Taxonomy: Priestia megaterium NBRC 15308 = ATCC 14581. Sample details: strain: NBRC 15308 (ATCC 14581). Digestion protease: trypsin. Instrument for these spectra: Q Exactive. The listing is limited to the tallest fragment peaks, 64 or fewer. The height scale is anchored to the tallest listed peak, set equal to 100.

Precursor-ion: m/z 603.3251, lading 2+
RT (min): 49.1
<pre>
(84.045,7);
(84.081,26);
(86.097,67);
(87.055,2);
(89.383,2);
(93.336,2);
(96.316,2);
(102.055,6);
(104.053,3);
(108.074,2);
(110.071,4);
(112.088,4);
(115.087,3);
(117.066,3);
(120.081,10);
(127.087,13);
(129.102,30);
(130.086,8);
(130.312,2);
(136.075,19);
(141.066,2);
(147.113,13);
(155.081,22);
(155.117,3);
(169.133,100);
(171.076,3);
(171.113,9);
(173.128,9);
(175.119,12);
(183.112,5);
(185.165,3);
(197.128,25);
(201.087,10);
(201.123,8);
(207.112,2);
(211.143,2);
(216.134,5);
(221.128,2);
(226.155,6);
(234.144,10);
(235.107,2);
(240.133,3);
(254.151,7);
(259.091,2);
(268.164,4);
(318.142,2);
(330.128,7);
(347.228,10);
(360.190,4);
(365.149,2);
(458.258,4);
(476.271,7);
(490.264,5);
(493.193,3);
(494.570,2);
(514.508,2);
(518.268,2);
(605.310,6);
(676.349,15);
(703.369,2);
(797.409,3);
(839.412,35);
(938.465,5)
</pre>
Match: LGPVYAEELSK
Confidence in the match: 0.99
Competing matches: none found
Mods: none; Elemental formula: C55H88N12O18; Calculated mass: 1204.6340 Da; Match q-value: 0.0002; Measured neutral mass: 1204.636 Da; Stretches of unproven order: L1-G2
Fragment annotation:
- 86.097: imm L/I
- 839.412: y7
- 129.102: y1-H2O
- 84.081: imm K-NH3
- 136.075: imm Y
- 676.349: y6
- 147.113: y1
- 234.144: y2
- 347.228: y3
- 171.113: b2
- 130.086: y1-NH3
- 476.271: y4
- 84.045: imm E-H2O
- 330.128: int AEE
- 254.151: int GPV
- 605.310: y5
- 102.055: imm E
- 216.134: y2-H2O
- 360.190: int PVY
- 268.164: b3
- 458.258: y4-H2O
- 493.193: int YAEE
- 518.268: y9++